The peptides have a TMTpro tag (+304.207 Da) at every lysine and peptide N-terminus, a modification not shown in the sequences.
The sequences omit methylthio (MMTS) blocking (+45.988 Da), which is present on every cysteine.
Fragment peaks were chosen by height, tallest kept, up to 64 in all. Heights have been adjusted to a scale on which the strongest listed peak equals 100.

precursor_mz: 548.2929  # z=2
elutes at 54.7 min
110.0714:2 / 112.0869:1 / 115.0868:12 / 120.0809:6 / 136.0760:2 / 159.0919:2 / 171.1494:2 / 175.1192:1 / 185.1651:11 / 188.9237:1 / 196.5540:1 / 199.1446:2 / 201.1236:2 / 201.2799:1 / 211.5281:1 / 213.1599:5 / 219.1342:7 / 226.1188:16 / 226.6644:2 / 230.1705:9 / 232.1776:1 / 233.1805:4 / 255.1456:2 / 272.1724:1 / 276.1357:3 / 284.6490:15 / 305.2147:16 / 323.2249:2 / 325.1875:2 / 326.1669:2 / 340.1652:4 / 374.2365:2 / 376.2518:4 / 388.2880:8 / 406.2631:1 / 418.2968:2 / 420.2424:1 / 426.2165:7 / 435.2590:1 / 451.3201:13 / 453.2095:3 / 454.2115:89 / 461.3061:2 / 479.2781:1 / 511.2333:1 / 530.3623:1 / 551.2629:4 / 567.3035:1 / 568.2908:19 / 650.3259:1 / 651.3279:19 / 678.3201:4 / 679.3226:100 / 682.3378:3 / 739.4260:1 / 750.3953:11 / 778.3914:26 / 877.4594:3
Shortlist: {"CPQVVIS": "probable"}
Mods: only the fixed ones | Molecular formula: C41[13C]7H83N9[15N]2O13S2 | Theoretical neutral mass: 1094.5789 Da | Precursor error: -7.0 ppm | Matched intensity: 68% | Cleavages seen: 5 of 6 | Protein: Chromobox protein homolog 1 (CBX1, P83916) | Protein's organism: Homo sapiens | Neutral mass: 1094.571 Da | Specificity: one end was not made by the enzyme
Assignments:
110.0714:2 <?> / 112.0869:1 <?> / 115.0868:12 <?> / 120.0809:6 <?> / 136.0760:2 <?> / 159.0919:2 <?> / 171.1494:2 <VV-CO internal> / 175.1192:1 <?> / 185.1651:11 <VI-CO internal> / 188.9237:1 <?> / 196.5540:1 <?> / 199.1446:2 <VV internal> / 201.1236:2 <y2-H2O> / 201.2799:1 <?> / 211.5281:1 <?> / 213.1599:5 <VI internal> / 219.1342:7 <y2> / 226.1188:16 <PQ internal> / 226.6644:2 <?> / 230.1705:9 <?> / 232.1776:1 <?> / 233.1805:4 <?> / 255.1456:2 <?> / 272.1724:1 <?> / 276.1357:3 <?> / 284.6490:15 <?> / 305.2147:16 <whole tag> / 323.2249:2 <?> / 325.1875:2 <PQV internal> / 326.1669:2 <?> / 340.1652:4 <?> / 374.2365:2 <?> / 376.2518:4 <?> / 388.2880:8 <?> / 406.2631:1 <?> / 418.2968:2 <?> / 420.2424:1 <?> / 426.2165:7 <a1> / 435.2590:1 <?> / 451.3201:13 <?> / 453.2095:3 <?> / 454.2115:89 <b1> / 461.3061:2 <?> / 479.2781:1 <?> / 511.2333:1 <?> / 530.3623:1 <?> / 551.2629:4 <b2> / 567.3035:1 <?> / 568.2908:19 <?> / 650.3259:1 <?> / 651.3279:19 <a3> / 678.3201:4 <?> / 679.3226:100 <b3> / 682.3378:3 <?> / 739.4260:1 <?> / 750.3953:11 <a4> / 778.3914:26 <b4> / 877.4594:3 <b5>

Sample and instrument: Origin (species): Homo sapiens. Sample details: strain: LNCaP; material: nuclear lysate. The proteins had been digested by trypsin. Instrument used: Orbitrap Exploris 480. Fragmentation used: HCD.